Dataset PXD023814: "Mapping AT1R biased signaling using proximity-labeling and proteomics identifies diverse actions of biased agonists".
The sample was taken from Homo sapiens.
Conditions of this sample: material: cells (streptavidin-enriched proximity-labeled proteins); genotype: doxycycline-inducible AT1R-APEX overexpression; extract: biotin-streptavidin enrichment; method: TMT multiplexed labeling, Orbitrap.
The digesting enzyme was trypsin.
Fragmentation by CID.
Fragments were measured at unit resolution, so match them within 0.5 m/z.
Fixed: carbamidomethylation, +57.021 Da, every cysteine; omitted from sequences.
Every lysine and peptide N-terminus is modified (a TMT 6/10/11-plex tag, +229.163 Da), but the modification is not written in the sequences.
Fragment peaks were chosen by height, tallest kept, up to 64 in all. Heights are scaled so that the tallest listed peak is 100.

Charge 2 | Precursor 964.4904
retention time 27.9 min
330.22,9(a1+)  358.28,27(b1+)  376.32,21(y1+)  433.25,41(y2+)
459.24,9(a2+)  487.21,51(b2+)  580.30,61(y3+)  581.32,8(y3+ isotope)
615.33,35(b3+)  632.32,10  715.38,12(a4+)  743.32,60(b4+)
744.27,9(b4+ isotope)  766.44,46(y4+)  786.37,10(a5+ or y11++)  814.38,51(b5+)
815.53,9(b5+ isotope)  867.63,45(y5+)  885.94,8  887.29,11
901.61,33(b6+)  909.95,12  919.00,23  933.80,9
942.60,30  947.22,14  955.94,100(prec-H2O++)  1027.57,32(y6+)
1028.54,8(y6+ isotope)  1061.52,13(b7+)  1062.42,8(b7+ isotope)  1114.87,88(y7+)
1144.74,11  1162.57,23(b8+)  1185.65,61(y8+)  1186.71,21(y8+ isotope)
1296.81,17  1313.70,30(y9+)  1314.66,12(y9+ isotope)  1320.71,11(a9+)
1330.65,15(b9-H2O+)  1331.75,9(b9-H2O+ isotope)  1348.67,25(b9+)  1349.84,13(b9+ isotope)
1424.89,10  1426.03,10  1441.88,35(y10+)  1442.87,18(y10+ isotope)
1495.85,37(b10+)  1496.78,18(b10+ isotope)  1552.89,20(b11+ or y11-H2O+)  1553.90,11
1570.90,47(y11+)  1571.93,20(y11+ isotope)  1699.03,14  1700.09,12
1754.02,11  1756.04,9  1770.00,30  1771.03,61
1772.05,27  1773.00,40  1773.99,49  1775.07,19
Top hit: QEQQASCTWFGK [99%]
Mods: only the fixed ones; Calculated monoisotopic mass: 1926.9664 Da; Precursor mass error: -0.1 ppm; Explained intensity: 73%; Cleavages seen: 11 of 11; Protein match: Peripheral plasma membrane protein CASK (CASK, O14936); Order not fixed by the main ion series: none